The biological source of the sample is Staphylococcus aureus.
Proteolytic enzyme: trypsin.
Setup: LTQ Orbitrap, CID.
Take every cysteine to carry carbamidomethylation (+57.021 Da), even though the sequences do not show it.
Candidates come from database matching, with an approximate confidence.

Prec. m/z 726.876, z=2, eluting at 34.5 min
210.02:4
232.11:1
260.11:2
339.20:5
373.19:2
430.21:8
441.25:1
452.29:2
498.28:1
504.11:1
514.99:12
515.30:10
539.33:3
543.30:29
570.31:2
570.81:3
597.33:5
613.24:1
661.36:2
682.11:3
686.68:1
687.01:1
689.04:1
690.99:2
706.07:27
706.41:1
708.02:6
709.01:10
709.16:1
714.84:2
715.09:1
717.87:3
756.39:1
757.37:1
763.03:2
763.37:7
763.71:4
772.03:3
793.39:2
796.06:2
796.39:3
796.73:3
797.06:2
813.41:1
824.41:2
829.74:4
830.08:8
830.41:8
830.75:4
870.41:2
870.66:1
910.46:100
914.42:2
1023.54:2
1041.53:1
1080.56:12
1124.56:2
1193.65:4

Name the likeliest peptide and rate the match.
1. CVIGLPGGCPLGPR - 99%

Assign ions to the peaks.
a2 at 232.11; b2 at 260.11; b3 at 373.19; b4 at 430.21; a5 at 515.30; y5 at 539.33; b5 at 543.30; y12++ at 597.33; prec-H2O++ at 717.87; y7 at 756.39; y8 at 813.41; y9 at 910.46; b9 at 914.42; y10 at 1023.54; y11 at 1080.56; b11 at 1124.56; y12 at 1193.65

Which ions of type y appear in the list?
y5, y7, y8, y9, y10, y11 and y12.

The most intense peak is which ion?
m/z 910.46 represents y9, namely the last 9 residues (PGGCPLGPR), charge 1+.